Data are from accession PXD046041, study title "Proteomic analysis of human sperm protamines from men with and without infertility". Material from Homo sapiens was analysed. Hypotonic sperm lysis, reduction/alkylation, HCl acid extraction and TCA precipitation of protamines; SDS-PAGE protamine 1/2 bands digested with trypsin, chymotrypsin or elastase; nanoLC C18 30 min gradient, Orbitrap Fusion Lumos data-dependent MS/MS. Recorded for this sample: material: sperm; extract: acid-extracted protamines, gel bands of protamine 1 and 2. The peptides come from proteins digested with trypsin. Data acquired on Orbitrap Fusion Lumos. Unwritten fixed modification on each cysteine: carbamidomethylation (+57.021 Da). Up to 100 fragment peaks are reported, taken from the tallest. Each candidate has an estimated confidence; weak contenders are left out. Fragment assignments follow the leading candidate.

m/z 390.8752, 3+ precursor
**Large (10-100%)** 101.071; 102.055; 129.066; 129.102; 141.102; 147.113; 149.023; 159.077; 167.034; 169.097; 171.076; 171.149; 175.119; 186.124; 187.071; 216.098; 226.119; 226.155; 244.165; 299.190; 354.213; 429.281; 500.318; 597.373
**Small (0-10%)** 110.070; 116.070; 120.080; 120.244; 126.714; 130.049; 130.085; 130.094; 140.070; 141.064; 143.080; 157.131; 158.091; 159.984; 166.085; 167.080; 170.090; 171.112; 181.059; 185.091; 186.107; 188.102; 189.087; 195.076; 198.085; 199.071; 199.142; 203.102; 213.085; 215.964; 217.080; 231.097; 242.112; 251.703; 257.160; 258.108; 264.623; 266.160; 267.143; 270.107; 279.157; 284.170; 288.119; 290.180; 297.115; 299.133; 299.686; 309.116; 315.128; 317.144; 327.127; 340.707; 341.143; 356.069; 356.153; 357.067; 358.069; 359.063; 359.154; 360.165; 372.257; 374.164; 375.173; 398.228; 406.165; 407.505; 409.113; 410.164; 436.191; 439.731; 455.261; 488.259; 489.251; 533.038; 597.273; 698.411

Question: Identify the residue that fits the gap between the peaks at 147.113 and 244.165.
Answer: The spacing of 97.052 matches proline (P), whose residue mass is 97.053.

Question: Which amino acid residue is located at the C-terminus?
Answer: That is lysine (K).

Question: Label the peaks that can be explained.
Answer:
244.165 y2
129.102 y1-H2O
597.373 y6
354.213 int PAGK
500.318 y5
129.066 b2
226.155 y2-H2O
102.055 imm. E
299.190 y6^2
101.071 a2
147.113 y1
226.119 int PAG
429.281 y4
257.160 int AGK
130.085 y1-NH3
698.411 y7
340.707 y7-H2O^2
270.107 int GET-H2O
288.119 int GET
317.144 int TNT
299.133 int TNT-H2O
359.154 b4
258.108 b3
398.228 y8-NH3^2
341.143 b4-H2O
372.257 y3

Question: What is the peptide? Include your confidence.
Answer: AGETNTPAGKPK, probability 0.99

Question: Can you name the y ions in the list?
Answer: y1, y2, y3, y4, y5, y6 and y7.

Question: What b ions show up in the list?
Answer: b2, b3 and b4.

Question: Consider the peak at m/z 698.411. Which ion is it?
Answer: The peak at m/z 698.411 comes from y7, that is, the last 7 residues (TPAGKPK), charge 1+.